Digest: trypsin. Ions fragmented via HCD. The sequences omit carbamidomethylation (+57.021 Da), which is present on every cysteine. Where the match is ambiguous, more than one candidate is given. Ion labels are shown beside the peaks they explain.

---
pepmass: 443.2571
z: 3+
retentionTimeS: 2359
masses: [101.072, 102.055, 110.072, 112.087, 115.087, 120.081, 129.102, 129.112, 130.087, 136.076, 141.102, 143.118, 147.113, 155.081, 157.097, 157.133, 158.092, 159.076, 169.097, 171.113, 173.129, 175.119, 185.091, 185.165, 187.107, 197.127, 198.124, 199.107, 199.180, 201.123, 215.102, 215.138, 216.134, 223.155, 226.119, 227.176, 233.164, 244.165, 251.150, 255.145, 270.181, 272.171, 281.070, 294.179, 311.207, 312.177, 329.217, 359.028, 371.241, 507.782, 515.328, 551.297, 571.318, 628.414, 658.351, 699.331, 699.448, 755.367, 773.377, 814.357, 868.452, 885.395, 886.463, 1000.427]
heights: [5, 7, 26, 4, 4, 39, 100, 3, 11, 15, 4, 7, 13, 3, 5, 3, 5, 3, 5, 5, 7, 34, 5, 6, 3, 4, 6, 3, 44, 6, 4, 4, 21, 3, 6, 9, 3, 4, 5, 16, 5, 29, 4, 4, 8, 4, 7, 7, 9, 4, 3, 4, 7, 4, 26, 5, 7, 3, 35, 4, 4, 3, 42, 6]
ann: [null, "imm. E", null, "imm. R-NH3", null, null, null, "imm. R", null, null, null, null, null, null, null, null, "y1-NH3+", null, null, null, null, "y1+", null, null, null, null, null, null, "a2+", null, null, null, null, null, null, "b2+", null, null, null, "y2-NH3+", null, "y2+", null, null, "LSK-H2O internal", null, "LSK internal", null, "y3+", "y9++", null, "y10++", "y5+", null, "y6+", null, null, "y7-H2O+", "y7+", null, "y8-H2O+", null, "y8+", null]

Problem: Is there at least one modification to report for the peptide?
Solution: No, none.

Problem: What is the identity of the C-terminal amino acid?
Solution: Arginine, i.e. R.

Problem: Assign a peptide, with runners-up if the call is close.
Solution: LLSKLDSEAVPR
Match confidence: very strong

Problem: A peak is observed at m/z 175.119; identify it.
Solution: m/z 175.119 corresponds to y1+, i.e. the last residue (R), charge 1+.

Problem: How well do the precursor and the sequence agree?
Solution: The theoretical m/z is 443.2575, which gives an error of -0.9 ppm.